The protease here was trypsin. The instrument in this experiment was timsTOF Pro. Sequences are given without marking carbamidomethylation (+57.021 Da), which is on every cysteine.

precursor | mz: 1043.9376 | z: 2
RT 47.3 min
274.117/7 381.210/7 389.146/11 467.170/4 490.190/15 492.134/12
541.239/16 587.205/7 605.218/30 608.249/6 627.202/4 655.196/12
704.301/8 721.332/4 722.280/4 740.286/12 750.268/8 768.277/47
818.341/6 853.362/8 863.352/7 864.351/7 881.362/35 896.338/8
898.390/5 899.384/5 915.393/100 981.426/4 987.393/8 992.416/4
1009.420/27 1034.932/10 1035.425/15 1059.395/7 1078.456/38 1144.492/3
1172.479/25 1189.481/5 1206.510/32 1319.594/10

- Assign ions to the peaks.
  y(3) = 381.210 | y(4) = 541.239 | y(5) = 704.301 | y(6) = 818.341 | y(7) = 915.393 | y(8) = 1078.456 | y(9) = 1206.510 | y(10) = 1319.594 | y(15)²⁺ = 987.393 | b(2) = 274.117 | b(3) = 389.146 | b(4) = 490.190 | b(5) = 605.218 | b(6) = 768.277 | b(7) = 881.362 | b(8) = 1009.420 | b(9) = 1172.479 | y(9)-NH3 = 1189.481 | b(5)-H2O = 587.205 | b(6)-H2O = 750.268 | b(7)-H2O = 863.352 | a(6) = 740.286 | a(7) = 853.362 | a(8) = 981.426 | a(9) = 1144.492 | precursor-H2O²⁺ = 1034.932 | precursor-NH3²⁺ = 1035.425 | internal CDTD = 492.134 | b(7)-H2O+i = 864.351

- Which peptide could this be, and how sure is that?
  ICDTDYIQYPNYCSFK (0.99)

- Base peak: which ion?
  The m/z 915.393 peak is y(7), meaning the last 7 residues (PNYCSFK), charge 1+.